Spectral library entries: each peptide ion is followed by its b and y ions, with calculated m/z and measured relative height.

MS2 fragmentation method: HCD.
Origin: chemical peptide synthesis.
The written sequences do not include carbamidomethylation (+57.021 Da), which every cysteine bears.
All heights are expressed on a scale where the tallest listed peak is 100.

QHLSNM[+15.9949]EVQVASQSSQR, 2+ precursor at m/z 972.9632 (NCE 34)
175.119 14.0 y1
266.125 32.8 b2
379.209 37.4 b3
692.332 18.7 y6
763.369 39.9 y7
862.438 22.9 y8
955.430 100.0 b8
990.496 33.5 y9
1089.565 28.6 y10
1218.607 15.2 y11
1566.718 16.4 y14

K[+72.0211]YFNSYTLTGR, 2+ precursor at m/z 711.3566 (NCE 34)
175.119 12.7 y1
232.140 6.7 y2
333.188 9.2 y3
364.187 20.7 b2
446.272 6.5 y4
511.255 14.4 b3
547.320 12.0 y5
625.298 1.0 b4
710.383 14.1 y6
797.415 25.5 y7
911.458 47.0 y8
1058.526 100.0 y9
1089.525 1.2 b8
1221.590 28.6 y10

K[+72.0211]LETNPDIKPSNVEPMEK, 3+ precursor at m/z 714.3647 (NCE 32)
147.113 43.8 y1
276.155 24.9 y2
314.207 63.6 b2
407.196 6.2 y3
443.250 41.4 b3
504.249 99.5 y4
515.747 33.1 y9(2+)
544.298 3.7 b4
579.795 13.2 y10(2+)
604.830 0.8 b10(2+)
633.291 14.1 y5
636.337 15.6 y11(2+)
658.341 12.6 b5
693.850 0.3 y12(2+)
732.360 0.4 y6
742.377 45.6 y13(2+)
799.398 5.5 y14(2+)
819.423 1.3 b14(2+)
846.403 0.3 y7
849.922 10.5 y15(2+)
870.420 15.2 b7
914.443 55.2 y16(2+)
933.435 10.0 y8
970.985 31.6 y17(2+)
983.504 12.0 b8
1030.487 100.0 y9
1158.582 20.7 y10
1271.666 1.3 y11
1386.693 3.9 y12
1483.746 5.2 y13
1508.796 0.9 b13

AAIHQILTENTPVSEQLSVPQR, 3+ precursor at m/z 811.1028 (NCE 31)
175.119 39.5 y1
256.166 1.2 b3
303.178 1.2 y2
317.687 1.6 b6(2+)
393.224 5.3 b4
400.230 100.0 y3
414.240 2.6 y7(2+)
489.274 4.8 b9(2+)
499.299 33.4 y4
521.283 22.9 b5
546.296 6.8 b10(2+)
586.331 51.1 y5
596.820 7.4 b11(2+)
620.338 17.6 y11(2+)
634.367 32.9 b6
645.346 3.6 b12(2+)
694.880 2.1 b13(2+)
699.415 28.4 y6
738.396 1.4 b14(2+)
747.451 33.5 b7
802.918 0.8 b15(2+)
827.473 15.3 y7
842.929 2.6 y15(2+)
848.499 10.4 b8
866.947 2.2 b16(2+)
923.489 2.1 b17(2+)
956.516 7.4 y8
977.541 19.3 b9
1043.548 45.2 y9
1091.584 19.2 b10
1180.632 1.5 y21(2+)
1192.632 25.9 b11
1239.669 36.7 y11
1289.685 2.7 b12
1340.717 4.5 y12
1388.753 2.0 b13
1454.760 1.3 y13

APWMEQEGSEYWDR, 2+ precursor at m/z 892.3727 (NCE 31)
169.097 73.8 b2
175.119 100.0 y1
355.176 94.7 b3
476.225 19.8 y3
486.217 40.0 b4
615.260 29.1 b5
639.289 49.9 y4
743.318 1.7 b6
768.331 14.7 y5
855.363 32.9 y6
856.854 24.1 y13(2+)
872.361 3.4 b7
912.385 63.4 y7
1041.427 47.6 y8
1169.486 51.2 y9
1298.528 68.4 y10
1429.569 47.8 y11
1615.648 16.0 y12
1712.701 2.0 y13

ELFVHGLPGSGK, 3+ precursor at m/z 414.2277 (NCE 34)
147.113 24.7 y1
204.134 23.1 y2
223.124 29.2 y5(2+)
243.134 2.1 b2
291.166 25.3 y3
308.177 10.7 y7(2+)
342.179 10.1 b6(2+)
348.188 32.3 y4
376.706 64.7 y8(2+)
426.240 4.6 y9(2+)
445.241 100.0 y5
447.248 2.3 b8(2+)
499.775 2.7 y10(2+)
556.317 2.3 y11(2+)
558.325 3.9 y6
615.346 31.4 y7
752.405 12.4 y8

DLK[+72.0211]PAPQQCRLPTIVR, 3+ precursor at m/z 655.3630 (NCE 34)
175.119 29.0 y1
229.118 5.6 b2
274.187 7.0 y2
293.190 12.5 y5(2+)
387.271 4.3 y3
488.319 4.4 y4
585.372 100.0 y5
698.456 37.0 y6

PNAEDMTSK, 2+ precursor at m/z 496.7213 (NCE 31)
147.113 57.0 y1
212.103 69.9 b2
234.145 42.4 y2
283.140 22.8 b3
335.193 22.2 y3
391.173 5.9 y7(2+)
466.233 27.5 y4
527.210 21.5 b5
581.260 100.0 y5
710.303 22.3 y6
759.298 3.4 b7
781.340 70.7 y7
846.330 1.7 b8
895.383 92.4 y8

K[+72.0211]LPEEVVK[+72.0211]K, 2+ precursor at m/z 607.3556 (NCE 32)
147.113 13.0 y1
314.207 22.4 b2
347.229 21.5 y2
402.229 0.2 y6(2+)
434.245 0.7 b7(2+)
446.297 9.9 y3
450.755 44.0 y7(2+)
507.298 2.5 y8(2+)
545.366 4.5 y4
674.408 10.1 y5
768.414 0.5 b6
803.451 5.4 y6
867.482 0.9 b7
900.504 100.0 y7
1013.588 2.0 y8

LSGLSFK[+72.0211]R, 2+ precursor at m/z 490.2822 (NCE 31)
175.119 44.9 y1
201.123 53.2 b2
371.229 4.2 b4
375.235 15.8 y2
433.740 1.6 y7(2+)
458.261 4.4 b5
522.303 13.8 y3
609.336 68.1 y4
722.420 12.4 y5
779.441 100.0 y6
805.445 0.8 b7
866.473 72.6 y7